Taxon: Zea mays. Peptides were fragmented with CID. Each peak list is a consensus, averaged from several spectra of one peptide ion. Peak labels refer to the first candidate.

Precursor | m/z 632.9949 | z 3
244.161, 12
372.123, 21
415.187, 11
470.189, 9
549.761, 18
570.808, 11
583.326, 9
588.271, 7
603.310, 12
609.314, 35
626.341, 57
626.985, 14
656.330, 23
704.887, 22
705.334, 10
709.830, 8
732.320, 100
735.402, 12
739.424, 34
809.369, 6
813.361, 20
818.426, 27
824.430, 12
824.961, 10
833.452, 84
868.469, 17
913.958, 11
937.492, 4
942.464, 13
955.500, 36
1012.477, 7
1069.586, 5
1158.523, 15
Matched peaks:
y2 +PK 244.161
y6 626.341
y7 +L 739.424
y8 +E 868.469
y9 +S 955.500
y11++ +PL 583.326
y15++ 818.426
b5 470.189
b7 +YV 732.320
b8++ +P 415.187
b9 +L 942.464
b11 +SE 1158.523
y6-NH3 609.314
y9-H2O 937.492
parent-H2O+++ 626.985
Interpretation: SSSHAYVPLSELGEPVPK
Probability: 99%
Explained intensity: 57%